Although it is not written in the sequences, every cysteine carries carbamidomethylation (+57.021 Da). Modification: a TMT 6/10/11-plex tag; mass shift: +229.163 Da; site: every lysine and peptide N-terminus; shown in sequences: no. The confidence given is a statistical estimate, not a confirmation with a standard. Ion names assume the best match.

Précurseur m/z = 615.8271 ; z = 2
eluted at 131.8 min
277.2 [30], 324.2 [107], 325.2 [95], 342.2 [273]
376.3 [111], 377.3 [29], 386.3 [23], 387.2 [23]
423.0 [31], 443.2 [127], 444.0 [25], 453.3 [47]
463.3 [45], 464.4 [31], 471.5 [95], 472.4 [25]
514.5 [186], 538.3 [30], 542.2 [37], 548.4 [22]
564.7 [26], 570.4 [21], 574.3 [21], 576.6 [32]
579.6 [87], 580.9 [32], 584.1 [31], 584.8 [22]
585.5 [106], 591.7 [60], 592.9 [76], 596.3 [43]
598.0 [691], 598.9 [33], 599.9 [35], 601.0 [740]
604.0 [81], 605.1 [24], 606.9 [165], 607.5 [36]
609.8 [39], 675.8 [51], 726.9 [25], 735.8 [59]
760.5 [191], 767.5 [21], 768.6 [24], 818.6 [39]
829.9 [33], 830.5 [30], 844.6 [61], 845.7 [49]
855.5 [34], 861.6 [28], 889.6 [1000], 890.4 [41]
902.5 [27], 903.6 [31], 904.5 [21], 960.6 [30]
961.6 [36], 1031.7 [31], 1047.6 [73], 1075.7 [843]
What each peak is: 342.2 [y2 +WH], 902.5 [y7], 443.2 [b2 +VN], 514.5 [b3 +A], 760.5 [b5 +VF], 889.6 [b6 +E], 1075.7 [b7 +W], 324.2 [y2-H2O], 453.3 [y3-H2O], 585.5 [a4], 861.6 [a6], 1047.6 [a7], 606.9 [prec-H2O^2+], 890.4 [b6 isotope]
Candidates: {"VNAVFEWH": "99%"}
Share of listed intensity explained: 49%
Cleavages seen: 6 of 7
Measured neutral mass: 1229.640 Da
Termini: one end was not made by the enzyme
Order taken from the database: V4-F5

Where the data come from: The sample was obtained from Homo sapiens. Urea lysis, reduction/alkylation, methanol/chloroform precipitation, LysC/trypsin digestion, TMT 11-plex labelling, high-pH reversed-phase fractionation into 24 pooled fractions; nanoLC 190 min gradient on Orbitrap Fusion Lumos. Conditions of this sample: run type: fraction series; strain: Jurkat; material: cells; health: T-cell acute lymphoblastic leukemia cell line; time: 4 hours; tmt channels: vehicle (DMSO) x3, ALV1 1 µM, ALV2 1 µM; fraction: 21. Protein digestion was performed with trypsin. Instrument and fragmentation method: Orbitrap Fusion Lumos, CID. Fragment tolerance: 0.5 m/z.